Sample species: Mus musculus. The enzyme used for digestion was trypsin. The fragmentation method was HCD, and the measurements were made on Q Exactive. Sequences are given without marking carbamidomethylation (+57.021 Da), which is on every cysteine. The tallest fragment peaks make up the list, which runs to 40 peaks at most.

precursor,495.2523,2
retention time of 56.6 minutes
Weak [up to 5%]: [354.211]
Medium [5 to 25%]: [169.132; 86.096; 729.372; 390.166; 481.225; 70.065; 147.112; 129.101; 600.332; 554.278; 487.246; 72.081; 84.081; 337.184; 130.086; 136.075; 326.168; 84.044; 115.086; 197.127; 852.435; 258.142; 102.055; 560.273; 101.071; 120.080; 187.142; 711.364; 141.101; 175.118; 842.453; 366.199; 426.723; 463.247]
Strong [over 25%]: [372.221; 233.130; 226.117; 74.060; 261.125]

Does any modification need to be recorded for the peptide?
Yes, it bears oxidation on M1.

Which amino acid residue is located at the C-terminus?
Lysine, written K.

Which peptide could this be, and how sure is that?
M[Oxidation]LEIDPQK, probability 0.99

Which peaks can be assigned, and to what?
147.112 → y1 +K
372.221 → y3 +PQ
487.246 → y4 +D
600.332 → y5 +I
729.372 → y6 +E
842.453 → y7 +L
261.125 → b2 +M[Oxidation]L
390.166 → b3 +E
129.101 → y1-H2O
130.086 → y1-NH3
258.142 → y2-NH3
354.211 → y3-H2O
711.364 → y6-H2O
197.127 → b2-CH4SO
326.168 → b3-CH4SO
554.278 → b5-CH4SO
233.130 → a2
463.247 → p-CH4SO^2
226.117 → int(PQ)
70.065 → Imm-P
84.044 → Imm-E-H2O
84.081 → Imm-K-NH3
86.096 → Imm-L/I
101.071 → Imm-Q
102.055 → Imm-E